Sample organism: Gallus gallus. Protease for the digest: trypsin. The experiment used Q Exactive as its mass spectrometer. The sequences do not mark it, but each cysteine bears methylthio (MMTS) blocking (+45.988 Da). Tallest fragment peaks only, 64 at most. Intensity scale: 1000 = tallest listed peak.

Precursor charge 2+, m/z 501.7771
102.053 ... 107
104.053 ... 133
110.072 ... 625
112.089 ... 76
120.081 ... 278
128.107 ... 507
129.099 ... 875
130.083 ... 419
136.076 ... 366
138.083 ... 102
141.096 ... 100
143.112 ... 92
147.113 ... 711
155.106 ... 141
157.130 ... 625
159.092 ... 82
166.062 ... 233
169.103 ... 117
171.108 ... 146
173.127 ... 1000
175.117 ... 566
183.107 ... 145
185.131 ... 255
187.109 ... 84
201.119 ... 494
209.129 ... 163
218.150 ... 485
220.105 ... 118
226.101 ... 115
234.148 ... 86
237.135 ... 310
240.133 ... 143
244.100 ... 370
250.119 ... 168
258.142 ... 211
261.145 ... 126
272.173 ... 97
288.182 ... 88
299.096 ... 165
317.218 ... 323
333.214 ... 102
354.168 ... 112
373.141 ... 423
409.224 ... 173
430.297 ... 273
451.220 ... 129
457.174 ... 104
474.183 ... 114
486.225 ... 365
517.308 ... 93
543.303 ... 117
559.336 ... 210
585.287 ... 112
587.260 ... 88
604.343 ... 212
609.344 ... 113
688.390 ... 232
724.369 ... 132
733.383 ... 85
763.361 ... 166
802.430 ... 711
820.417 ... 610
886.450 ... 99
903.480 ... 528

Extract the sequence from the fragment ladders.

The precursor at m/z 501.7771 with charge 2+ has a neutral mass of 1001.540 Da.

From the C-terminus, the y series, with water plus one proton (19.018) as its origin:
y1 147.113: +128.095 = K
y2 218.150: +71.037 = A
y3 317.218: +99.068 = V
y4 430.297: +113.079 = L/I
y5 559.336: +129.039 = E
y6 688.390: +129.054 = E
y7 802.430: +114.040 = N
y8 903.480: +101.050 = T
Last y -> MH+ (whole peptide): 99.07 = V

matched_peptide = VTNEELVAK; calculated_mass = 1001.539 Da. The steps do not tell L from I, so the letters chosen there are not shown by the ladders.

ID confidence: 99%
Ions assigned:
* 147.113 = y1
* 218.150 = y2
* 317.218 = y3
* 430.297 = y4
* 559.336 = y5
* 688.390 = y6
* 802.430 = y7
* 903.480 = y8
* 201.119 = b2
* 886.450 = y8-NH3
* 173.127 = a2
* 474.183 = internal TNEE